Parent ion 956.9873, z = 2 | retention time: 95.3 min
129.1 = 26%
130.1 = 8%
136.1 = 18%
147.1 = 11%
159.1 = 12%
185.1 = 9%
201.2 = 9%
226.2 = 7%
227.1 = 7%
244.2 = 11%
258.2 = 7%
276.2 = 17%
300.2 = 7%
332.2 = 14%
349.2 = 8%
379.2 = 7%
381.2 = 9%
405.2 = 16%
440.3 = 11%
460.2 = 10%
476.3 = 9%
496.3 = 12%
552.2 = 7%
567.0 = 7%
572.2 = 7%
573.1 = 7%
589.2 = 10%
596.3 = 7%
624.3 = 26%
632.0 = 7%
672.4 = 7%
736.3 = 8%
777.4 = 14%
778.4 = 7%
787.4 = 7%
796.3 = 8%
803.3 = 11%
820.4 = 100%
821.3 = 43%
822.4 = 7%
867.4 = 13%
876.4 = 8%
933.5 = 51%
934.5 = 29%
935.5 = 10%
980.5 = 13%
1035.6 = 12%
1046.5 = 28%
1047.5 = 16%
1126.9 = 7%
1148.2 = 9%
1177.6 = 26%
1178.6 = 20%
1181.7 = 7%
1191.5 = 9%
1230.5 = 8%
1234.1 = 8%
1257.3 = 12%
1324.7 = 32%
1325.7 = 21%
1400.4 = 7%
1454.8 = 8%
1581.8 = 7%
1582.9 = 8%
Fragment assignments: 147.1 y1, 381.2 y3, 496.3 y4, 624.3 y6, 820.4 y8, 933.5 y9, 1046.5 y10, 1177.6 y11, 1324.7 y12, 1581.8 y14, 185.1 b2, 332.2 b3, 460.2 b4, 589.2 b5, 736.3 b6, 867.4 b7, 980.5 b8, 129.1 y1-H2O, 276.2 y2-H2O, 572.2 b5-NH3, 821.3 y8 iso1, 934.5 y9 iso1, 1047.5 y10 iso1, 1178.6 y11 iso1, 1325.7 y12 iso1, 1582.9 y14 iso1
Top candidate: LAM(ox)QEFMILPVGADSFK 70%; or LAM(ox)QEFMILPVGASSFR 20%
Precursor neutral mass: 1911.960 Da

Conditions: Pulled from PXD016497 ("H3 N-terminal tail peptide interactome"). Organism: Xenopus laevis. Recorded for this sample: material: egg extract; extract: biotinylated H3.3 N-terminal tail peptide pull-down, streptavidin beads. The digest was prepared with trypsin. Spectra from Orbitrap Fusion, fragmentation method HCD. The fragment scans are low resolution (about ±0.5 m/z).